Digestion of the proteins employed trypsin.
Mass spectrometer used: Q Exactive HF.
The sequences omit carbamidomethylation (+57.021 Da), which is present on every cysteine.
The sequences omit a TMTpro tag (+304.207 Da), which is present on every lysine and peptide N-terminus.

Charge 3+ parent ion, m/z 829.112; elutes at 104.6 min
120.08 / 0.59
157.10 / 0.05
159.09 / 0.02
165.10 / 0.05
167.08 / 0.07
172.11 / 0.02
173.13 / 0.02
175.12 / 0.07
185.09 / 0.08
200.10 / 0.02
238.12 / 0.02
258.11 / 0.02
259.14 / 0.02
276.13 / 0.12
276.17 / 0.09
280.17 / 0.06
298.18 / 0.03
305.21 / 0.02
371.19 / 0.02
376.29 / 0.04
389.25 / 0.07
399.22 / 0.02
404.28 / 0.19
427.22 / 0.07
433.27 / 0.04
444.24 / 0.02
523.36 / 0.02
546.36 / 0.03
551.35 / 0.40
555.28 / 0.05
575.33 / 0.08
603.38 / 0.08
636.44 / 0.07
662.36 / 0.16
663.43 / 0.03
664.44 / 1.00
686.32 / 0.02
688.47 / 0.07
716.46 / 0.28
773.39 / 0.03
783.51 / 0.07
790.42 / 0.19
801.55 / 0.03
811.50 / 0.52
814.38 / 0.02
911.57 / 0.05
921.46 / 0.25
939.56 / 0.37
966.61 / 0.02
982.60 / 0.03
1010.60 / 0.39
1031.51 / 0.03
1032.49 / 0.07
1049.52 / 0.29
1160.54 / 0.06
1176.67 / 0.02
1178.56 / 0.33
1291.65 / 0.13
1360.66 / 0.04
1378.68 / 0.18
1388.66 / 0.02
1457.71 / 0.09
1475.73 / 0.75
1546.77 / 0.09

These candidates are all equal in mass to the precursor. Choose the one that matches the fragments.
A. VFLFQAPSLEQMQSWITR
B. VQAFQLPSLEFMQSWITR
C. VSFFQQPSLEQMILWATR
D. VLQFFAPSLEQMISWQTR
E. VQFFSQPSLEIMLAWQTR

A fits best. A count of matched b and y ions gives 19 for A, 9 for B, 3 for C, 13 for D and 3 for E.

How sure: firm
Annotated peaks:
* 120.08 = imm(F)
* 157.10 = int(PS-CO)
* 159.09 = imm(W)
* 167.08 = int(PS-H2O)
* 172.11 = int(QA-CO)
* 175.12 = y1
* 185.09 = int(PS)
* 200.10 = int(QA)
* 258.11 = int(EQ)
* 259.14 = y2-NH3
* 276.13 = int(FQ)
* 276.17 = y2
* 280.17 = int(PSL-H2O)
* 298.18 = int(PSL)
* 305.21 = whole tag
* 371.19 = int(LEQ)
* 376.29 = a1
* 389.25 = y3
* 404.28 = b1
* 427.22 = int(PSLE)
* 523.36 = a2
* 551.35 = b2
* 555.28 = int(PSLEQ)
* 575.33 = y4
* 636.44 = a3
* 662.36 = y5
* 664.44 = b3
* 686.32 = int(PSLEQM)
* 773.39 = y6-NH3
* 783.51 = a4
* 790.42 = y6
* 811.50 = b4
* 911.57 = a5
* 921.46 = y7
* 939.56 = b5
* 982.60 = a6
* 1010.60 = b6
* 1031.51 = y8-H2O
* 1032.49 = y8-NH3
* 1049.52 = y8
* 1160.54 = y9-H2O
* 1176.67 = b8-H2O
* 1178.56 = y9
* 1291.65 = y10
* 1360.66 = y11-H2O
* 1378.68 = y11
* 1457.71 = y12-H2O
* 1475.73 = y12
* 1546.77 = y13